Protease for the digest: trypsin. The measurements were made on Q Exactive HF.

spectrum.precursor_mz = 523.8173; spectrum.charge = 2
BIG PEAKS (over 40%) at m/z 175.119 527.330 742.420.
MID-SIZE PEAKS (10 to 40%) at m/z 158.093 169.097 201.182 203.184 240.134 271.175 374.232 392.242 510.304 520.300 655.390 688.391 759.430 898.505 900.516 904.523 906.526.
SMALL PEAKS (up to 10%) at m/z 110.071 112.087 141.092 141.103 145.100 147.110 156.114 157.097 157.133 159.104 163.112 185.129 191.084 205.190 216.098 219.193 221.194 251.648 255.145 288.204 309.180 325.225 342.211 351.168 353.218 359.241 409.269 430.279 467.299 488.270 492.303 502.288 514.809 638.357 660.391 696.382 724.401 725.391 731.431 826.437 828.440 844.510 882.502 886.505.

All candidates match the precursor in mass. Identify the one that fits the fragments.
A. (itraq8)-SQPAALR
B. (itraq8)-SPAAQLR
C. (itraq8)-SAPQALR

Best fit: A
The matched b and y ions number 10 for A, 5 for B and 7 for C.

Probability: 99%
Ions assigned: y1 = 175.12 | y5 = 527.33 | b2 = 520.30 | PAA internal = 240.13 | y5-NH3 = 510.30 | y1-NH3 = 158.09 | b1 = 392.24 | b4 = 688.39 | b5 = 759.43 | y2-NH3 = 271.18 | y6 = 655.39 | PAAL internal = 353.22 | b2-H2O = 502.29 | imm R-NH3 = 112.09 | y4 = 430.28 | y6-NH3 = 638.36 | prec-H2O++ = 514.81 | y3-NH3 = 342.21 | y2 = 288.20 | a5 = 731.43 | a2 = 492.30 | y3 = 359.24